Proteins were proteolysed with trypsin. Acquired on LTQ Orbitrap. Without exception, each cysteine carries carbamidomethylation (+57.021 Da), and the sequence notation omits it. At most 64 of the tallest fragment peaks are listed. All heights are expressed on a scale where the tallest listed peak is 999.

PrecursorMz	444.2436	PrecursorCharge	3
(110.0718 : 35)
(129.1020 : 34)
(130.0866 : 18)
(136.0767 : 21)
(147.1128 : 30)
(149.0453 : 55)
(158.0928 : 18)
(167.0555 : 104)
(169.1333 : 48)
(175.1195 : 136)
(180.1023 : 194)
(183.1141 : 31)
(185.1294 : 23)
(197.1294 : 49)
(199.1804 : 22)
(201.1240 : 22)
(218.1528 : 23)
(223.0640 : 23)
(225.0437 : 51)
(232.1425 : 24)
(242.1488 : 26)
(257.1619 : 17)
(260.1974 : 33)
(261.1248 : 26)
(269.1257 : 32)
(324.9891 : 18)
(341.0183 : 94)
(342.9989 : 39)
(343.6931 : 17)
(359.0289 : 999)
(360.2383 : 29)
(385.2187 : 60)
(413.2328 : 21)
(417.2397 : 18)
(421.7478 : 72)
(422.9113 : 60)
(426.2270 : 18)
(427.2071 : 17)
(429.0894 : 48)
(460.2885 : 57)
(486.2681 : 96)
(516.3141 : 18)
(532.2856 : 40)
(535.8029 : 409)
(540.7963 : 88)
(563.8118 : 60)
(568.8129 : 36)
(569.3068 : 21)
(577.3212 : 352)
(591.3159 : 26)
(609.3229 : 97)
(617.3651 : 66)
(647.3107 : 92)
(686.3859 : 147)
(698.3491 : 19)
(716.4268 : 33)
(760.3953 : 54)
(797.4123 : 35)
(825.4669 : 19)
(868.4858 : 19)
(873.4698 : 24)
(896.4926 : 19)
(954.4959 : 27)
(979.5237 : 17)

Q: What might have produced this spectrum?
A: LM(ox)VERPESVVR
ID confidence: high, 99%

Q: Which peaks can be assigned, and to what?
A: 158.09: y1-NH3 | 175.12: y1 | 197.13: b2-CH4SO | 257.16: y2-NH3 | 261.12: b2 | 343.69: y6^2 | 385.22: int VER | 413.23: y7-NH3^2 | 421.75: y7^2 | 422.91: precursor-CH4SO^3 | 460.29: y4 | 486.27: y8^2 | 535.80: y9^2 | 577.32: y10-CH4SO^2 | 609.32: y10^2 | 686.39: y6 | 825.47: y7-NH3 | 954.50: y8-NH3

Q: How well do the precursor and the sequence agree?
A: The mass error is +1.1 ppm, as the calculated m/z is 444.2431.

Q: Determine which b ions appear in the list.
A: b2.

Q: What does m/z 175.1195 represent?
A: m/z 175.1195, ion y1, the last residue (R), charge 1+.

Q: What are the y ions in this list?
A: y1, y4, y6, y7, y8, y9 and y10.